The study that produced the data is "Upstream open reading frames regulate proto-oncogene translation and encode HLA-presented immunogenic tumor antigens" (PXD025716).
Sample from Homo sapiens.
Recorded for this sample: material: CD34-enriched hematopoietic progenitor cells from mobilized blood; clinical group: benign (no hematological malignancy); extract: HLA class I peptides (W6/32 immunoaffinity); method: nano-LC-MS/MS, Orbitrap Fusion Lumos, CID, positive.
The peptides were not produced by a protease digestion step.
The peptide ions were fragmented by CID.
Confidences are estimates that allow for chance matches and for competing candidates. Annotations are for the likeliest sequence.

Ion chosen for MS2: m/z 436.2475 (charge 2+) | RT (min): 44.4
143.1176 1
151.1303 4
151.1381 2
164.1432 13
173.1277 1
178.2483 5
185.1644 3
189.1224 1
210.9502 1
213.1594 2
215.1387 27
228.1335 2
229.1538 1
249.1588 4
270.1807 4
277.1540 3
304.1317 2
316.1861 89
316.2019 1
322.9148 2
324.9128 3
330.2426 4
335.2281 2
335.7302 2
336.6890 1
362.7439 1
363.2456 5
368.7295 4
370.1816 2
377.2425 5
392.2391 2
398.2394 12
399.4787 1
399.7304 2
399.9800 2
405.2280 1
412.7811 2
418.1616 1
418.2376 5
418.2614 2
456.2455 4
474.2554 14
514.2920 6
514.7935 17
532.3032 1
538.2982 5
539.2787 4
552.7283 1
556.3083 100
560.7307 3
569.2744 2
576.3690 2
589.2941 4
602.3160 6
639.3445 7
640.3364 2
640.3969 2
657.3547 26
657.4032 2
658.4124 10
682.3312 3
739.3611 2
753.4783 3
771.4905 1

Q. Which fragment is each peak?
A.
143.12  a2
185.16  LV-CO internal
213.16  LV internal
215.14  y2
228.13  VQ internal
270.18  b3
316.19  y3
398.24  b4
456.25  y5-H2O
474.26  y5
538.30  b6-H2O
539.28  b6-NH3
556.31  b6
602.32  y6
639.34  b7-H2O
657.35  b7

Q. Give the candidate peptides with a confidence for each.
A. GLVQGTTPV
Conf.: 0.99